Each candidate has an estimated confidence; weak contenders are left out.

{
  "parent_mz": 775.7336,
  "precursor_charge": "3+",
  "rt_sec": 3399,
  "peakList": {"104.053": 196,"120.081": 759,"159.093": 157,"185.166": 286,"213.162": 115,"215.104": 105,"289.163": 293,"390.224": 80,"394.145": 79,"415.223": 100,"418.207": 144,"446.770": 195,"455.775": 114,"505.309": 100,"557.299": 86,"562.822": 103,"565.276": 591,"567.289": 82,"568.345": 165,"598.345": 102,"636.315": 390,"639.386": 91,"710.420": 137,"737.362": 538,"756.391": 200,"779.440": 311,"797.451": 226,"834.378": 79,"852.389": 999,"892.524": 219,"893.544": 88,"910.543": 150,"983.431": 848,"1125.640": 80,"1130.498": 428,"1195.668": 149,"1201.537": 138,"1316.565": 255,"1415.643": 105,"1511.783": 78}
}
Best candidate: VIGQGLAASIVDAFMDTAFEGGR
How sure: probable, 90%
Mods: none
Intensity explained: 84%
Bond coverage: 16 of 22
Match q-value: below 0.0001
Source protein: Ribose 5-phosphate isomerase B (rpiB, A0A4P6I1B0)
Position in protein: 112-134
Neutral mass: 2324.179 Da
Fragment matches:
y3: 289.163
y4: 418.207
y5: 565.276
y6: 636.315
y7: 737.362
y8: 852.389
y9: 983.431
y10: 1130.498
y11: 1201.537
y12: 1316.565
y13: 1415.643
b2: 213.162
b6: 568.345
b7: 639.386
b8: 710.420
b9: 797.451
b10: 910.543
b13: 1195.668
y8-H2O: 834.378
b9-H2O: 779.440
b10-H2O: 892.524
a2: 185.166
internal VD: 215.104
internal FMD: 394.145
internal SIVD: 415.223
immonium M: 104.053
immonium F: 120.081

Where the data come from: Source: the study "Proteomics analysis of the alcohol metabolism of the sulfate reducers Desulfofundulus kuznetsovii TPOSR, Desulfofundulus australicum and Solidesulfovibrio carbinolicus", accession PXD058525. Protease: trypsin. Instrument: Orbitrap Exploris 480; fragmentation: HCD.